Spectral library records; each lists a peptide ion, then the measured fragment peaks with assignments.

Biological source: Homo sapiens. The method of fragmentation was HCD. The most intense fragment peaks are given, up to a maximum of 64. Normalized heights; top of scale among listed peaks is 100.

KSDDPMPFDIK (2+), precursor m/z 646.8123
120.081	7	F immonium
129.102	93	y(1)-H2O
130.086	31	y(1)-NH3
147.113	45	y(1)
153.103	5	?
175.119	5	?
183.149	6	?
198.123	7	b(2)-H2O
199.108	8	b(2)-NH3
199.181	12	?
201.106	5	int(PM-CO)
211.144	4	?
216.134	7	b(2)
217.133	8	int(PF-CO)
227.175	6	?
229.101	5	int(PM)
242.186	11	y(2)-H2O
245.129	8	int(PF)
260.197	69	y(2)
284.009	5	?
285.157	4	?
313.150	8	b(3)-H2O
314.135	5	b(3)-NH3
315.040	5	?
318.093	6	int(SDD)
331.161	15	b(3)
360.155	100	int(PFD)
375.225	12	y(3)
383.156	5	?
400.183	5	?
415.145	5	int(SDDP)
428.176	14	b(4)-H2O
429.161	13	b(4)-NH3
445.245	19	?
446.188	62	b(4)
466.254	16	?
473.239	19	int(PFDI)
484.202	5	?
491.195	5	int(MPFD)
496.991	5	?
497.312	7	?
522.296	3	y(4)
542.243	7	?
546.187	6	?
570.238	4	?
588.249	32	int(PMPFD)
601.332	6	y(5)-H2O
619.344	83	y(5)
656.271	5	b(6)-H2O
657.256	5	b(6)-NH3
674.279	31	b(6)
701.332	6	int(PMPFDI)
725.387	5	?
750.385	5	y(6)
847.437	77	y(7)
905.333	5	?
918.409	4	b(8)
962.469	8	y(8)
1015.421	4	b(9)-H2O
1016.415	5	?
1033.429	42	b(9)
1077.483	5	y(9)
1146.515	8	b(10)
1164.527	14	y(10)
ID confidence: 99%